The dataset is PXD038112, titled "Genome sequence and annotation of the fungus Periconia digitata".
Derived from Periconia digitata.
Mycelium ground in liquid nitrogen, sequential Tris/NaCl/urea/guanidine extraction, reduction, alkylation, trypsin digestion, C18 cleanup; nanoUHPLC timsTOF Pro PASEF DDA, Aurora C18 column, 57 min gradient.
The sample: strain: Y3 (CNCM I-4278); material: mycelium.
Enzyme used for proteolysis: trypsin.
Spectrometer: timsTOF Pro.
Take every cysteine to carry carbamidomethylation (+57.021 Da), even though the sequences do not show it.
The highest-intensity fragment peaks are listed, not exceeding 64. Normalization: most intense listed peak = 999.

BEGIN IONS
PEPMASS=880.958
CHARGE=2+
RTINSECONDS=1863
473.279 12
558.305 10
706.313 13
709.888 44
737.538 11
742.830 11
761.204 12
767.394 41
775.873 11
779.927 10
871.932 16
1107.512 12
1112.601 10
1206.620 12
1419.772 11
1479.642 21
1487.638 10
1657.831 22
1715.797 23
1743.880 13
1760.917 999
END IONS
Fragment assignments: y4 (473.279), y13^2+ (709.888), y14^2+ +D (767.394), b6 (706.313)
Proposed sequence: LNDPHEAAVLIDNAIR
Confidence: 0.85
Not ruled out: something else (0.15)
Calculated monoisotopic mass: 1759.9217 Da; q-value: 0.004; Source protein: Pyruvate decarboxylase (PDIGIT_LOCUS11556, A0A9W4UQC2); Position in protein: 148-163; Protein's organism: Periconia digitata; Precursor neutral mass: 1759.901 Da; Peptide ends: one end was not made by the enzyme; Residues the ladder does not order: L1-N2, P4-E6, A7-D12, N13-R16